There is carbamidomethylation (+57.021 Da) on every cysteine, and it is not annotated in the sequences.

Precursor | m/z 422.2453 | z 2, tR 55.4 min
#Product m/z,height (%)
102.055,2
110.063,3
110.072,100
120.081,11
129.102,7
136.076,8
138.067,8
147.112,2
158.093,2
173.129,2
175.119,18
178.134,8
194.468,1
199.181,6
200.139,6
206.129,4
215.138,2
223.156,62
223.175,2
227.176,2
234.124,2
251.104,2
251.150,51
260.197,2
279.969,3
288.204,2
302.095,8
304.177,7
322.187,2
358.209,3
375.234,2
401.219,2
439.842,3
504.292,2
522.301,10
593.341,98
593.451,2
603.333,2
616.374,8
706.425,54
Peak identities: 175.119: y(1)+ +R, 288.204: y(2)+ +I, 375.234: y(3)+ +S, 522.301: y(4)+ +F, 593.341: y(5)+ +A, 706.425: y(6)+ +L, 251.150: b(2)+ +HL, 322.187: b(3)+ +A, 158.093: y(1)-NH3+, 358.209: y(3)-NH3+, 504.292: y(4)-H2O+, 304.177: b(3)-H2O+, 223.156: a(2)+, 110.072: Imm-H, 120.081: Imm-F
Peptide matches:
  HLAFSIR - very strong
Formula: C39H62N12O9
Calculated monoisotopic mass: 842.4763 Da
Matched intensity: 82%
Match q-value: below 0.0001
Precursor neutral mass: 842.476 Da
Order taken from the database: none

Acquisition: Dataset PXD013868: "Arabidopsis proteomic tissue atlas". Sample from Arabidopsis thaliana. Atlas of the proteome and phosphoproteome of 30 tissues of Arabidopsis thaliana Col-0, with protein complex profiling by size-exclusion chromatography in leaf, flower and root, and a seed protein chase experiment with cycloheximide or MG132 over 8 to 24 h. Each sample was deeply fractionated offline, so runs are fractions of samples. The sample: strain: Columbia-0; genotype: wild type. The peptides come from proteins digested with trypsin. Instrument = Q Exactive HF; fragmentation = HCD.